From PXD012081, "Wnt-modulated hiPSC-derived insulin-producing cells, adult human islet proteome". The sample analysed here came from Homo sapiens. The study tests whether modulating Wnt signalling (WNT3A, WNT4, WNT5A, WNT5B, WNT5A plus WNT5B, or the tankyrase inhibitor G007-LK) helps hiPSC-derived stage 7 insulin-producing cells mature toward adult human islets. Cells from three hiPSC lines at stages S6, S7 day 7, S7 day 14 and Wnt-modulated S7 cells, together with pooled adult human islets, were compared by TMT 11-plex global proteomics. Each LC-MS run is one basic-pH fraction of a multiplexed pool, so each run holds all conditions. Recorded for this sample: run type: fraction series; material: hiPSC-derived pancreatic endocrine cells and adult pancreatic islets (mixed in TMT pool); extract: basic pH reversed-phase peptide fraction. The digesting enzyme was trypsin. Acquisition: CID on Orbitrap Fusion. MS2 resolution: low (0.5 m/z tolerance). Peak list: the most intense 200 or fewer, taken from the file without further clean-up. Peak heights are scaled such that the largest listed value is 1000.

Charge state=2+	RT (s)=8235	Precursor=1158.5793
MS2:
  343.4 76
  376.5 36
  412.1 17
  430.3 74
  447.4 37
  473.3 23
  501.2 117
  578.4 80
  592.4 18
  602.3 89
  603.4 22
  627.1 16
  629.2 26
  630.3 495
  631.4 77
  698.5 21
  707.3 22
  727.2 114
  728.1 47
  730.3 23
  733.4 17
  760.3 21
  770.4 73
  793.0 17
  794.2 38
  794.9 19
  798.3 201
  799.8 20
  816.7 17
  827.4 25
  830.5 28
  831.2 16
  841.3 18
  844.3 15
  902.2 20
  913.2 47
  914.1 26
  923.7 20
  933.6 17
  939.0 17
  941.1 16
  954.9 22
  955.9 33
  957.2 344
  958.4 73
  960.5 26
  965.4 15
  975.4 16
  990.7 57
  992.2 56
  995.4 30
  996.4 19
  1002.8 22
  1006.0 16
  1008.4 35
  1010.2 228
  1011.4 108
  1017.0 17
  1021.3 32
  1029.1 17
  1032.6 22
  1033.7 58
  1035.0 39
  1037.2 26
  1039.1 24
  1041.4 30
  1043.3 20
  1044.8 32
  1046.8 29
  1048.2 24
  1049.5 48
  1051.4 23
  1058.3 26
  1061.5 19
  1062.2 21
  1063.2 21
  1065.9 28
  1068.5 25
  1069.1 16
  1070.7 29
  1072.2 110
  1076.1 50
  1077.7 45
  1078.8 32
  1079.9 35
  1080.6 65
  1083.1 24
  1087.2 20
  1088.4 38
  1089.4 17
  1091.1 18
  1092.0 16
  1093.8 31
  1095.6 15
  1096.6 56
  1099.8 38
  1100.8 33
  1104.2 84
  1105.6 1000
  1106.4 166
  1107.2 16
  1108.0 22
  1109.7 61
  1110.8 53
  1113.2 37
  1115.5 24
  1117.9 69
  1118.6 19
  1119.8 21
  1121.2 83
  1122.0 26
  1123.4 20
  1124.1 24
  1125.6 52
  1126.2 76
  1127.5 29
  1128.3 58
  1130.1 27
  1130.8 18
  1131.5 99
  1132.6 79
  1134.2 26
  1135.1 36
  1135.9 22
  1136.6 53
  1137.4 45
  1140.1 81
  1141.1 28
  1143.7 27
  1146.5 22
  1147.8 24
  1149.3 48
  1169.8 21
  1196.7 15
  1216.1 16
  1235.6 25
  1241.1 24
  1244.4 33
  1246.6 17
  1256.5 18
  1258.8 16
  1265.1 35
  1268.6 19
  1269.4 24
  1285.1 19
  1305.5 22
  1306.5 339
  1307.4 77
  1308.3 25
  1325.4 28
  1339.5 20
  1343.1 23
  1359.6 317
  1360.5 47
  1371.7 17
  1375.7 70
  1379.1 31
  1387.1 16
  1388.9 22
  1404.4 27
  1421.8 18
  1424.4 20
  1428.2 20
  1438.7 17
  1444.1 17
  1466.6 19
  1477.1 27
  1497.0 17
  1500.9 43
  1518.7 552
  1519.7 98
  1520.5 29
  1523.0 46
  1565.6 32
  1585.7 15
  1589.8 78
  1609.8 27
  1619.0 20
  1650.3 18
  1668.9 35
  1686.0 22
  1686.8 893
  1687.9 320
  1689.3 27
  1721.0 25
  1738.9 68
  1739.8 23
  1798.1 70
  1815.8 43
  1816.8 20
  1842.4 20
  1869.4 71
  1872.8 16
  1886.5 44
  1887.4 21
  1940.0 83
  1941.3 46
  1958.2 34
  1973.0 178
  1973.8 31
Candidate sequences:
  [TMT6plex]-LSAEPAPDFSDYSEMAK[TMT6plex], probability 0.99
Modified residues: a TMT 6/10/11-plex tag on the N-terminus and a TMT 6/10/11-plex tag on K17
Monoisotopic mass: 2315.1397 Da
Mass error: +1.9 ppm
Explained intensity: 43%
Backbone bonds with an ion: 10 of 16
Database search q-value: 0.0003
Source protein: Reticulon-4 (RTN4, Q9NQC3)
Precursor neutral mass: 2315.144 Da
Order not fixed by the main ion series: L1-A3, P7-D8, F9-S10, M15-K17
Peak assignments: {"1686.8": "y13", "1518.7": "y11", "630.3": "b4", "957.2": "y6", "1306.5": "y9", "1687.9": "y13 13C", "1359.6": "b11", "1010.2": "b8", "798.3": "b6", "501.2": "b3", "727.2": "b5", "1072.2": "y7", "1011.4": "b8 13C", "1519.7": "y11 13C", "602.3": "a4", "578.4": "y3", "1307.4": "y9 13C", "631.4": "b4 13C", "958.4": "y6 13C", "770.4": "a6", "728.1": "b5 13C", "1360.5": "b11 13C", "1815.8": "y14", "794.2": "y5", "1244.4": "b10", "1609.8": "b13", "473.3": "a3", "707.3": "y4", "1816.8": "y14 13C"}